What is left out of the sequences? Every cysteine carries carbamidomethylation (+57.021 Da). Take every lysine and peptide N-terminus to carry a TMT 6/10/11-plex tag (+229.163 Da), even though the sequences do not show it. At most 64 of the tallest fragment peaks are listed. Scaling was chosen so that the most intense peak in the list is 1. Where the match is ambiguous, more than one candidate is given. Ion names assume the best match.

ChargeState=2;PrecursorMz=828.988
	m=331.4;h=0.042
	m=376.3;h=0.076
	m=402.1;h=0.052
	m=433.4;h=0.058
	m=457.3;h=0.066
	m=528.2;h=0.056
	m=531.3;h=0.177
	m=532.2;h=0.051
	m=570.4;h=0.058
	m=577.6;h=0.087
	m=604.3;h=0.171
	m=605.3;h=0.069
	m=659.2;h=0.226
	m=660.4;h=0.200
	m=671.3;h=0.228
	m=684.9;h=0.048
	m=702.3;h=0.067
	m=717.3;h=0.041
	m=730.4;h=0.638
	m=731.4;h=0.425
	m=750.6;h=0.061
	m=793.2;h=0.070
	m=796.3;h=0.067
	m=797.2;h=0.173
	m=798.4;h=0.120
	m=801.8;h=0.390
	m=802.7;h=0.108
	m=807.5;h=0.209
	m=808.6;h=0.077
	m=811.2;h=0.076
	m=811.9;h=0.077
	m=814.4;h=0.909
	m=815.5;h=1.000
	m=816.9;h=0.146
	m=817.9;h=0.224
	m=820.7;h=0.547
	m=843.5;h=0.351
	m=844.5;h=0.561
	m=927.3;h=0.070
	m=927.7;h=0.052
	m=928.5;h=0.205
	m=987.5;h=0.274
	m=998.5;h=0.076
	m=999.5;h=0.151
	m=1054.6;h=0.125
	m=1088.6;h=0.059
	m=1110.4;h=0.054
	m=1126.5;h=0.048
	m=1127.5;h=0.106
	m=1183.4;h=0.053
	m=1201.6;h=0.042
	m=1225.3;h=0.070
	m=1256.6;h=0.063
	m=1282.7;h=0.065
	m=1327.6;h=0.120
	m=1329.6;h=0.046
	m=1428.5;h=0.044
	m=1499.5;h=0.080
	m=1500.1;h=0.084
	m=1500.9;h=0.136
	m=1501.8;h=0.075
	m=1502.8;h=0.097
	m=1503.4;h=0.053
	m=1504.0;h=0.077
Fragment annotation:
376.3 y1 +K
433.4 y2 +G
604.3 y4 +GN
717.3 y5 +L
814.4 y6 +P
998.5 y8 +AL
1126.5 y9 +Q
402.1 b2 +TA
531.3 b3 +E
659.2 b4 +Q
730.4 b5 +A
843.5 b6 +L
702.3 a5
815.5 a6
532.2 b3 iso1
605.3 y4 iso1
Putative IDs:
* TAEQALPLGNGK - 0.99
Modifications: only the fixed ones
Theoretical neutral mass: 1655.9612 Da
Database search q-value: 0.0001
Protein match: Sodium- and chloride-dependent GABA transporter 3 (Slc6a11, P31650)
Order taken from the database: T1-A2, G9-N10

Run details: Taxon: Mus musculus. Recorded for this sample: strain: C57BL/6J background; material: hippocampus; time: postnatal day 20; extract: total proteome (phospho-enrichment flow-through), high-pH reversed-phase fraction; tmt mix: 5 control and 5 Ndr1/2 double knockout hippocampi; fraction: high-pH fraction 4. Cleavage enzyme: trypsin. Peptides were fragmented with CID and the spectra were recorded on Orbitrap Eclipse. Fragment m/z values are accurate only to about 0.5.